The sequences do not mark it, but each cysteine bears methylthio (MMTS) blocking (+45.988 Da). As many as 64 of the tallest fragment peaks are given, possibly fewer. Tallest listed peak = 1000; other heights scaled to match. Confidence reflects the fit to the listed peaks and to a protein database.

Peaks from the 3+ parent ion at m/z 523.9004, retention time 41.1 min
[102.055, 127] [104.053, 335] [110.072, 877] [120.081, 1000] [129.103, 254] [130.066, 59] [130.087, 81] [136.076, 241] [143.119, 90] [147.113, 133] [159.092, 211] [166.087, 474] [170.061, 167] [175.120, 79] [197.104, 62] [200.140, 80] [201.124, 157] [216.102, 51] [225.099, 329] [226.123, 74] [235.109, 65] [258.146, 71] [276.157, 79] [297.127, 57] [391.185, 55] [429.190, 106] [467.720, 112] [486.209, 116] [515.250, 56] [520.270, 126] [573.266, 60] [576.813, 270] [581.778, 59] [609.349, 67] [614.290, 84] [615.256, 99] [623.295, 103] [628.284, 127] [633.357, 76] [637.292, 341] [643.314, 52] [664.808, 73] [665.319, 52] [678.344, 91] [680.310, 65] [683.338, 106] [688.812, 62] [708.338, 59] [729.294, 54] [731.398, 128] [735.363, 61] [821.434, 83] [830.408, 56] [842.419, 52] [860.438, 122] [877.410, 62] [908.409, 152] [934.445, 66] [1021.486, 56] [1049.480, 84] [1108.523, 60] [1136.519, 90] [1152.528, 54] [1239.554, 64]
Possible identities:
1. HSGFGENYRPQMF (prob. 0.99)
PTMs: none; Precursor mass error: -2.3 ppm; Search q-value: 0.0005; Protein match: Elongation factor Tu, mitochondrial (TUF1, P02992); Position in protein: 359-371; Observed mass: 1568.679 Da; Cleavage: one end was not made by the enzyme; Order not fixed by the main ion series: H1-S2, G3-F4, R9-P10
Identified fragments: E immonium = 102.055, M immonium = 104.053, H immonium = 110.072, F immonium = 120.081, Y immonium = 136.076, y(1) = 166.087, a(2) = 197.104, b(2) = 225.099, y(2) = 297.127, b(4) = 429.190, b(5) = 486.209, b(10)++ = 573.266, b(6) = 615.256, b(11)-H2O++ = 628.284, b(11)++ = 637.292, y(5) = 678.344, b(7) = 729.294

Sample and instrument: The specimen is from Saccharomyces cerevisiae. Sample details: material: mitochondria; method: Orbitrap Exploris 480, DDA positive mode. The proteins underwent trypsin digestion.